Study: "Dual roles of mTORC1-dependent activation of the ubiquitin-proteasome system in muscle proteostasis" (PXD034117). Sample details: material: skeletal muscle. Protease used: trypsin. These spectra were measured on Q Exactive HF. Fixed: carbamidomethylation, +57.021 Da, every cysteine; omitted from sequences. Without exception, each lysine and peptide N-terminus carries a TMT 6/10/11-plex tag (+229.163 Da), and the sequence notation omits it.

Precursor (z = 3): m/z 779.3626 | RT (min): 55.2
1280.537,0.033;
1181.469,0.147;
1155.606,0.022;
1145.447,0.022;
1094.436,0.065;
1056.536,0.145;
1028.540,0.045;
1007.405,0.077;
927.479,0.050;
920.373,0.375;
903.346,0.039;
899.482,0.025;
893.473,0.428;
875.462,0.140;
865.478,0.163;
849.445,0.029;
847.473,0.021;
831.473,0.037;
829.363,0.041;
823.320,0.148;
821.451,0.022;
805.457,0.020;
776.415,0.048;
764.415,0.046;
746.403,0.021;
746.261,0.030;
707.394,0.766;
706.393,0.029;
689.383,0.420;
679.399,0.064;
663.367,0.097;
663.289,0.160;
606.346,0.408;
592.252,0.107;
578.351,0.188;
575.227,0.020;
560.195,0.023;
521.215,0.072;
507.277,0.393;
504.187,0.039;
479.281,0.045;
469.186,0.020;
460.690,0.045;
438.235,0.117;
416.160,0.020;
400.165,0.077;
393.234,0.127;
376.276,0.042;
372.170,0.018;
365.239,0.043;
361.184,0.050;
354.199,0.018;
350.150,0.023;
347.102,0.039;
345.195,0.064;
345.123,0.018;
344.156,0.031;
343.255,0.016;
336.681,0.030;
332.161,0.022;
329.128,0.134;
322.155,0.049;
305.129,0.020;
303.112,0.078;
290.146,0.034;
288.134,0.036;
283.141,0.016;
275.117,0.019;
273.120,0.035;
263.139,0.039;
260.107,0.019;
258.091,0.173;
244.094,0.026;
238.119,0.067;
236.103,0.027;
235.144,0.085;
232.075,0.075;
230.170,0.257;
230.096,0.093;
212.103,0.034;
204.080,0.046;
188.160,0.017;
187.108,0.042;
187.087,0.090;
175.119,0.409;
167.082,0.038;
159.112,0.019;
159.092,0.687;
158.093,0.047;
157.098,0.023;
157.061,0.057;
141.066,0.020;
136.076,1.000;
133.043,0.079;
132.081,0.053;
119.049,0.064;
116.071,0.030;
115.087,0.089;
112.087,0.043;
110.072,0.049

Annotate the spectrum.
175.12 y1 +R
290.15 y2 +D
361.18 y3 +A
521.22 y4 +C
592.25 y5 +A
663.29 y6 +A
823.32 y7 +C
920.37 y8 +P
460.69 y8++
1007.41 y9 +S
1094.44 y10 +S
1181.47 y11 +S
1280.54 y12 +V
393.23 b1 +Y
507.28 b2 +N
606.35 b3 +V
707.39 b4 +T
893.47 b5 +W
1056.54 b6 +Y
1155.61 b7 +V
158.09 y1-NH3
273.12 y2-NH3
344.16 y3-NH3
504.19 y4-NH3
575.23 y5-NH3
903.35 y8-NH3
689.38 b4-H2O
875.46 b5-H2O
365.24 a1
479.28 a2
578.35 a3
679.40 a4
865.48 a5
1028.54 a6
159.11 VS-CO internal
187.11 VS internal
204.08 CA-CO internal
230.10 PC-CO internal
232.08 CA internal
235.14 YV-CO internal
258.09 PC internal
263.14 YV internal
288.13 TW internal
303.11 CAA internal
322.16 WY-CO internal
329.13 PCA internal
345.12 SPC internal
347.10 CAD internal
350.15 WY internal
400.17 PCAA internal
416.16 SPCA internal
560.20 PCAAC internal
112.09 immonium R-NH3
133.04 immonium C(cam)
136.08 immonium Y
159.09 immonium W
230.17 whole tag

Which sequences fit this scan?
YNVTWYVSSSPCAACADR
Estimated probability: 99%

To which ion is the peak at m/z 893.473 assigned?
The peak at m/z 893.473 comes from b5, that is, the first 5 residues (YNVTW), charge 1+.

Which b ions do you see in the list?
b1, b2, b3, b4, b5, b6 and b7.

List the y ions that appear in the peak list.
y1, y2, y3, y4, y5, y6, y7, y8, y9, y10, y11 and y12.